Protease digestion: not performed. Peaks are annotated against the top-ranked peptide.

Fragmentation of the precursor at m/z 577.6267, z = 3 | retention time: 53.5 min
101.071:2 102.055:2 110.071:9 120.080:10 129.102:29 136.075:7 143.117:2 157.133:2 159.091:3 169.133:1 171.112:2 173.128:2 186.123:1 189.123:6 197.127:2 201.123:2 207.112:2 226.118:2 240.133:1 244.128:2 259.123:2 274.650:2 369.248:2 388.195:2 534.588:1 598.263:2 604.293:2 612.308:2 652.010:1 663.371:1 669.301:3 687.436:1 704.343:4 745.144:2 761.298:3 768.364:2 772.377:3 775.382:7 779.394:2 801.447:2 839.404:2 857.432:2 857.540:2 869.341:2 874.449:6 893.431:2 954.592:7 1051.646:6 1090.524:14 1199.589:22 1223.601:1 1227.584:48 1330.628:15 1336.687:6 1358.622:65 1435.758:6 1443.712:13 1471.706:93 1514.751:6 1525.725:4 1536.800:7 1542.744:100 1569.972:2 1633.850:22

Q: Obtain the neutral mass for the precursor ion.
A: Applying (m/z − 1.00728) × 3 yields 1729.858 Da.

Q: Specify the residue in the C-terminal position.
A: Residue: glycine (G).

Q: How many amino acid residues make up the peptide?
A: A total of 16 residues.

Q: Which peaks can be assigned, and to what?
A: y2 +IG = 189.12; b6 = 704.34; b7 +A = 775.38; b7²⁺ = 388.20; b8 +V = 874.45; b10 +TD = 1090.52; b11 +H = 1227.58; b12 +M = 1358.62; b13 +L = 1471.71; b14 +A = 1542.74; y2-H2O = 171.11; y8-H2O = 839.40; b14-NH3 = 1525.73; a11 = 1199.59; a12 = 1330.63; a13 = 1443.71; a14 = 1514.75; internal-VT-CO = 173.13; internal-VT = 201.12; imm(Q) = 101.07; imm(H) = 110.07; imm(F) = 120.08

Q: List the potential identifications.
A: GRQSFQAVTDHMLAIG (firm)